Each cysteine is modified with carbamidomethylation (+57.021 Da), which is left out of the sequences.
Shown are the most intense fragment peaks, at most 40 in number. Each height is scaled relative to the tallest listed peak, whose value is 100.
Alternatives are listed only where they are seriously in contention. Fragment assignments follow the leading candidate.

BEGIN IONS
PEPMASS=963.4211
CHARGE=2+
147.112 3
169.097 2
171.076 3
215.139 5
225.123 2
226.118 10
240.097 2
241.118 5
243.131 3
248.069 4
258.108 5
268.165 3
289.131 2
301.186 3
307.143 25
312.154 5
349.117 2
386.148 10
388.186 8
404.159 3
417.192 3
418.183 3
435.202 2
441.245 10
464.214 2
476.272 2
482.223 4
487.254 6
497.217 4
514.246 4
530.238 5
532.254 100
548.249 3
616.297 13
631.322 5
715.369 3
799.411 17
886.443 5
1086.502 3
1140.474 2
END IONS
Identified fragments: 147.11 y1 +K | 307.14 y2 +C | 435.20 y3 +Q | 532.25 y4 +P | 631.32 y5 +V | 799.41 y7 +PA | 886.44 y8 +S | 243.13 b2 +EL | 289.13 y2-H2O | 417.19 y3-H2O | 514.25 y4-H2O | 1086.50 y9-H2O | 225.12 b2-H2O | 312.15 b3-H2O | 215.14 a2 | 169.10 int. PA | 226.12 int. PQ | 248.07 int. SC | 268.17 int. PAV | 349.12 int. SCT | 386.15 int. PQC
Likeliest peptide: ELSCTSSGW[Dioxidation]SPAVPQCK 85%; something else 15%
Modified residues: dioxidation on W9
Formula: C79H124N22O30S2
Calculated mass: 1924.8295 Da
Precursor error: -1.0 ppm
Matched intensity: 71%
Bond coverage: 8 of 16
Order not fixed by the main ion series: E1-L2, S3-W9, P11-A12

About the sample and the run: The peptides result from digestion with trypsin.